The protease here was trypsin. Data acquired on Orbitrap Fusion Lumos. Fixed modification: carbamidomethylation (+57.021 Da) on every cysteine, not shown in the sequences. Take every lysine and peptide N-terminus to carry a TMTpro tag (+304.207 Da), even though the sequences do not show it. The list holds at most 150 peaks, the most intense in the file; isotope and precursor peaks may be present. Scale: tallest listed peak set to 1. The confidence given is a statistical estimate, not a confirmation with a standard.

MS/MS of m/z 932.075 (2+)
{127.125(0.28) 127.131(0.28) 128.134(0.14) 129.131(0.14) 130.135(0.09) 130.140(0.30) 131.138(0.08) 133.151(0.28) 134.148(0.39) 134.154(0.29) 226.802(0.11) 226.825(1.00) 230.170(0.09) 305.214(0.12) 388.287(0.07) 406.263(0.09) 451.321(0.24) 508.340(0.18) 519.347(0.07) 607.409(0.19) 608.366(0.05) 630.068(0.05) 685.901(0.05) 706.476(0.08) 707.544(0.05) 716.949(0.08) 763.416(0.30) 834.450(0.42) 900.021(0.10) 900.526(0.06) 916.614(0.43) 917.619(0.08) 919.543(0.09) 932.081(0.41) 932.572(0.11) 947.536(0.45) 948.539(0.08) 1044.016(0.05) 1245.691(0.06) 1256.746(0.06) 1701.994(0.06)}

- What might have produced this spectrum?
  1. TLEDAIPLVVGK (high, 99%)

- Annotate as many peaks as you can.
  127.125 (reporter); 127.131 (reporter); 128.134 (reporter); 129.131 (reporter); 130.135 (reporter); 130.140 (reporter); 131.138 (reporter); 133.151 (reporter); 134.148 (reporter); 134.154 (reporter); 305.214 (intact tag); 406.263 (b1); 451.321 (y1); 508.340 (y2); 519.347 (b2); 607.409 (y3); 706.476 (y4); 763.416 (b4); 834.450 (b5); 916.614 (y6); 917.619 (y6 13C); 919.543 (a6); 932.081 (prec^2+); 947.536 (b6); 948.539 (b6 13C); 1256.746 (b9)

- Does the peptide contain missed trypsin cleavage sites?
  No site was missed.